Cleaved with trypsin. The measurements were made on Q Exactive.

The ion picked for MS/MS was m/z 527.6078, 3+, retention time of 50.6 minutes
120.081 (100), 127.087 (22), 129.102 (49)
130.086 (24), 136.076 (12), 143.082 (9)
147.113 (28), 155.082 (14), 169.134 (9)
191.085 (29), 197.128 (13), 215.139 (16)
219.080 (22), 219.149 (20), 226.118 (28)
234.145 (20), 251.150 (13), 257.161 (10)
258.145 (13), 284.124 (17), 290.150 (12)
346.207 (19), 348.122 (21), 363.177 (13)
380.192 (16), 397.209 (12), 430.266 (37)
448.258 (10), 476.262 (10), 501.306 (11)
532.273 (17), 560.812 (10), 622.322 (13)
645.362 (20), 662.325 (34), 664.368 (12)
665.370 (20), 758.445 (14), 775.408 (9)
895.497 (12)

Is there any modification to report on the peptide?
Yes, this peptide carries oxidation on M1.

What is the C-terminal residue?
K (lysine).

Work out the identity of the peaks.
y1 +K 147.113
y3 +AQ 346.207
y5 +AD 532.273
y6 +L 645.362
y7 +L 758.445
y8 +H 895.497
y8++ 448.258
y10++ +PQ 560.812
b2 +M[Oxidation]A 219.080
b3 +E 348.122
y1-H2O 129.102
y1-NH3 130.086
y2-H2O 257.161
y2-NH3 258.145
b2-CH4SO 155.082
b3-CH4SO 284.124
b4-CH4SO 397.209
b6-CH4SO 622.322
a2 191.085
int(PQH) 363.177
int(IPQH) 476.262

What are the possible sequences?
#1 M[Oxidation]AEIPQHLLADAQK (confident)
Likely co-fragmented peptide: AAFVYAPVSK, charge 2, m/z 526.79; its peaks: b2 143.082, y2 234.145, b3 290.150, y4 430.266, y5 501.306, y6 664.368